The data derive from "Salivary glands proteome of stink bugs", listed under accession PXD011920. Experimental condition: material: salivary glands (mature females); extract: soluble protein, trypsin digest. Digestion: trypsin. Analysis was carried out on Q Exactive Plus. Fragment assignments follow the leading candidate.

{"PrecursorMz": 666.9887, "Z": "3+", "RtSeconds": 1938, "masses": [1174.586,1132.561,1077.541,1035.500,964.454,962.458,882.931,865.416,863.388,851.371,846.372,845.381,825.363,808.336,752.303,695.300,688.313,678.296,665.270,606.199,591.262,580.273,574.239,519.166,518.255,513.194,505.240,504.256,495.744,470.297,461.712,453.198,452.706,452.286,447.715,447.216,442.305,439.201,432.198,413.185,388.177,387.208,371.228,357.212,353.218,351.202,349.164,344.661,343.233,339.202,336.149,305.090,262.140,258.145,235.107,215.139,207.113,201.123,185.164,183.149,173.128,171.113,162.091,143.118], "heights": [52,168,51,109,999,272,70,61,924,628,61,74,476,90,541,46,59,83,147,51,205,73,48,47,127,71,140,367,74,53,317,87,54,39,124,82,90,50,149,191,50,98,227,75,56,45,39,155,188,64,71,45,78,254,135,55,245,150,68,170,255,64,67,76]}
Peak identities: 262.140: y2 +DK; 505.240: y4 +GW; 665.270: y5 +C(+57.02); 752.303: y6 +S; 851.371: y7 +V; 964.454: y8 +I; 1077.541: y9 +I; 1174.586: y10 +P; 882.931: y15^2; 235.107: b2 +FS; 825.363: b7; 413.185: b7^2; 461.712: b8^2 +P; 1035.500: b9 +I; 518.255: b9^2; 808.336: b7-NH3; 452.706: b8-H2O^2; 453.198: b8-NH3^2; 207.113: a2; 305.090: internal-SC(+57.02)G; 349.164: internal-PNH; 519.166: internal-C(+57.02)GWD; 591.262: internal-PNHQN; 688.313: internal-PNHQNP
Proposed sequence: FSPNHQNPIIVSC(+57.02)GWDK (confidence 99%)
Mods: carbamidomethylation on C13 | Elemental formula: C89H131N25O26S | Calculated mass: 1997.9418 Da | Precursor mass error: +1.2 ppm | Bond coverage: 9 of 16 | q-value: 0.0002